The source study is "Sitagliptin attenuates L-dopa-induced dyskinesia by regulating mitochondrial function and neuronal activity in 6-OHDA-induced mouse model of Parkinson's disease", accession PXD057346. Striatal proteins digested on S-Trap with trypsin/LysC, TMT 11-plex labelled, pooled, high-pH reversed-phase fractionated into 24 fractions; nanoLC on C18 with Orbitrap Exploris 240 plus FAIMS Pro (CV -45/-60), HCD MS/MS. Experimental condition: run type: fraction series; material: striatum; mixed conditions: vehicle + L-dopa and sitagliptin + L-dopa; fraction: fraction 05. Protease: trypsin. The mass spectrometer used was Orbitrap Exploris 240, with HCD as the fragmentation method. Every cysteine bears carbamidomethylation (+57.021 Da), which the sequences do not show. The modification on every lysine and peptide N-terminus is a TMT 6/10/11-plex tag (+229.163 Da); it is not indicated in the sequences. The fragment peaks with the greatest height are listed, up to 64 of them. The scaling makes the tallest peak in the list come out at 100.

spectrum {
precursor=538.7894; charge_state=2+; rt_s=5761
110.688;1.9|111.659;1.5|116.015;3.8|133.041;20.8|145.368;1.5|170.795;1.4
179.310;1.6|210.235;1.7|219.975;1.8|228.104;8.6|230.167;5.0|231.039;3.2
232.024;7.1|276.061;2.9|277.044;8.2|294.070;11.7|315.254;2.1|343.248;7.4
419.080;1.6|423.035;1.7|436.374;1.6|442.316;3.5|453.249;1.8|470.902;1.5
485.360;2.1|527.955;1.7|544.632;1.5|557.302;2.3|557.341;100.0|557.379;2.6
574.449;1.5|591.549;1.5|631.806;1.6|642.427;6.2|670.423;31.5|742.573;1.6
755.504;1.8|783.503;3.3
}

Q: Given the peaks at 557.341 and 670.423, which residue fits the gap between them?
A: gap=113.082; residue=leucine or isoleucine (L/I); residue mass=113.084

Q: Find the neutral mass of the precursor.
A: 1075.564 Da, calculated as (m/z − 1.00728) × 2.

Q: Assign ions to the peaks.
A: 294.070: y2, 343.248: b1, 442.316: b2, 557.341: b3, 670.423: b4, 783.503: b5, 276.061: y2-H2O, 315.254: a1, 642.427: a4, 133.041: immonium C(cam), 230.167: whole tag

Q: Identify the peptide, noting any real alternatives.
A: {"LVDIICD": 0.95}

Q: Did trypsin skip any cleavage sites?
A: Missed cleavages: none.